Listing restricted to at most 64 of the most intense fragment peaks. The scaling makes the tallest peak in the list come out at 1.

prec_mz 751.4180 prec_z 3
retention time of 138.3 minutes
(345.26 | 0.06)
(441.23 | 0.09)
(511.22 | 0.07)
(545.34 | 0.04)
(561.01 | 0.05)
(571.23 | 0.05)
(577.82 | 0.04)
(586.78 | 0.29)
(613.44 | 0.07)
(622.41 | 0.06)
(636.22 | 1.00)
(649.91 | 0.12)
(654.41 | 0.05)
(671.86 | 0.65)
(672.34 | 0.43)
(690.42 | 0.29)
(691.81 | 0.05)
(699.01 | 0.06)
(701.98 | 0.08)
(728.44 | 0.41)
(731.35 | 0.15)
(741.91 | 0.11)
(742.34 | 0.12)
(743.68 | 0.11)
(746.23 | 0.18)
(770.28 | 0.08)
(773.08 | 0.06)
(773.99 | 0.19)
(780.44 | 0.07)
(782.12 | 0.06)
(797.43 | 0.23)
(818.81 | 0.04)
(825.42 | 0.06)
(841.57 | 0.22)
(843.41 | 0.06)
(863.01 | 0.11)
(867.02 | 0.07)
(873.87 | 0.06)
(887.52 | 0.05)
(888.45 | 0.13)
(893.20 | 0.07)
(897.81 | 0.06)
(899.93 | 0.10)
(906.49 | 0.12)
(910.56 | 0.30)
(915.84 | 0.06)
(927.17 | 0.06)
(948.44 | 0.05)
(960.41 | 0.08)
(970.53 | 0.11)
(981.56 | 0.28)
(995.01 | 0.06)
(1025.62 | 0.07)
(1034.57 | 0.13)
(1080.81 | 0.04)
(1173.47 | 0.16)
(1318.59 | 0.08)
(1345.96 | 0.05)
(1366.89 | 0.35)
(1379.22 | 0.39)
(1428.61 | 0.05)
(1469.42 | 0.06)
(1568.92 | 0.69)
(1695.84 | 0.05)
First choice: ALQEELILAVPGSGFGGPGHFR (0.90)
Mods: none; Error: +25.4 ppm; Intensity explained: 51%; Backbone bonds with an ion: 9 of 21; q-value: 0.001; Protein: Aminotransferase (aspC, A0A975BNU9); Organism: Desulfonema magnum; Stretches of unproven order: A1-L2, P11-G17, P18-R22
Marked peaks:
| m/z | ion |
|---|---|
| 441.23 | y(3)-H2O+ |
| 571.23 | b(5)+ |
| 577.82 | y(12)-H2O++ |
| 586.78 | y(12)++ |
| 613.44 | y(5)+ |
| 636.22 | y(13)++ |
| 671.86 | y(14)++ |
| 728.44 | y(15)++ |
| 780.44 | b(7)-NH3+ |
| 797.43 | b(7)+ |
| 841.57 | y(17)++ |
| 888.45 | b(19)-H2O++ |
| 910.56 | b(8)+ |
| 970.53 | y(19)++ |
| 981.56 | b(9)+ |
| 1025.62 | y(20)-H2O++ |
| 1034.57 | y(20)++ |
| 1080.81 | b(10)+ |
| 1568.92 | y(16)+ |

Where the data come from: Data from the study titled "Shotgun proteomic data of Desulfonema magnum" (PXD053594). The specimen is from Desulfonema magnum str. Montpellier. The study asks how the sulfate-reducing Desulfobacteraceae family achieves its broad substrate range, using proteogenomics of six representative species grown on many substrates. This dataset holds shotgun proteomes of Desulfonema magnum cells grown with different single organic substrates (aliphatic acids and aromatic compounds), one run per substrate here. Experimental condition: material: cells; medium: phenylacetate; extract: whole-cell lysate, in-solution tryptic digest (shotgun). The peptides come from proteins digested with trypsin. Data were collected on Bruker Daltonics amaZon series. Fragments were measured at unit resolution, so match them within 0.5 m/z.